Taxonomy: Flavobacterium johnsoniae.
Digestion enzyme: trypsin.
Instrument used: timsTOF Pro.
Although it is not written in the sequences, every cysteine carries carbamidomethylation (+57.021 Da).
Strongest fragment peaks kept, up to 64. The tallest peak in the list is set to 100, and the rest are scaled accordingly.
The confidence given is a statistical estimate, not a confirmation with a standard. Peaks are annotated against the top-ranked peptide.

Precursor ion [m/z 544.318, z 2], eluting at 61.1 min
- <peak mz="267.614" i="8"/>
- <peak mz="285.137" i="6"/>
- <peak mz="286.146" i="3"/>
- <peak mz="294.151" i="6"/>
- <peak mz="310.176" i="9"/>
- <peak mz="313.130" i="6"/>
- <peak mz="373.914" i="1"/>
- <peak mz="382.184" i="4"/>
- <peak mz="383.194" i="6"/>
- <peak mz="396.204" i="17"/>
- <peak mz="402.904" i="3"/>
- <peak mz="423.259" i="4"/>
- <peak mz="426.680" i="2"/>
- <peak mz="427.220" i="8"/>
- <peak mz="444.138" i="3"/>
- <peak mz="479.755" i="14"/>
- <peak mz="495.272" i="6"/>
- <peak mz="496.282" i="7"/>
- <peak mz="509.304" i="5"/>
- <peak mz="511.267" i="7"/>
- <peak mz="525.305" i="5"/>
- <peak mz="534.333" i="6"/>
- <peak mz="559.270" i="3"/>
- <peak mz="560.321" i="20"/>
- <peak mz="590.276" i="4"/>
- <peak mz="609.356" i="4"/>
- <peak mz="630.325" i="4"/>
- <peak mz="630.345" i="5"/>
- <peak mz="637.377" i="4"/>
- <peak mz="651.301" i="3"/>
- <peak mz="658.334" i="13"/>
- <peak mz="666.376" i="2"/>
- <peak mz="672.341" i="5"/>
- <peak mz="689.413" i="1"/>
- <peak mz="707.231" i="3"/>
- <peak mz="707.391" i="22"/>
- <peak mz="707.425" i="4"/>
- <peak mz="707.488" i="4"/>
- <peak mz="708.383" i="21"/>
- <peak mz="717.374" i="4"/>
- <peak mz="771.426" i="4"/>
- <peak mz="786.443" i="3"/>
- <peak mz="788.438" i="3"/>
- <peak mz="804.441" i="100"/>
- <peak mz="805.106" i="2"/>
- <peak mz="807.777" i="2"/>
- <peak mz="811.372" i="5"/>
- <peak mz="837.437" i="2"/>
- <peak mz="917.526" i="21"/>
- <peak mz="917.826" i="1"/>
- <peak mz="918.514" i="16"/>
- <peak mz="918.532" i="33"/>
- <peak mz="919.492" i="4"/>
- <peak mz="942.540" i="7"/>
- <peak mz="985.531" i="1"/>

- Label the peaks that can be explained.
  310.176 y2, 423.259 y3, 495.272 internal LPFH, 560.321 y4, 658.334 internal PFHLY, 707.391 y5, 804.441 y6, 917.526 y7

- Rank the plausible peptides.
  {"AVLPFHLYK": "almost certain"}

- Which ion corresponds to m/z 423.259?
  At m/z 423.259: y3, corresponding to the last 3 residues (LYK), charge 1+.

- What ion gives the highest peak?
  The peak at m/z 804.441 belongs to y6, i.e. the last 6 residues (PFHLYK), charge 1+.

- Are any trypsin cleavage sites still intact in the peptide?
  No.

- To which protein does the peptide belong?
  Nicotinamide-nucleotide adenylyltransferase, NadR type (SAMN05444388_101345, A0A1M5GBS0), residues 359 to 367.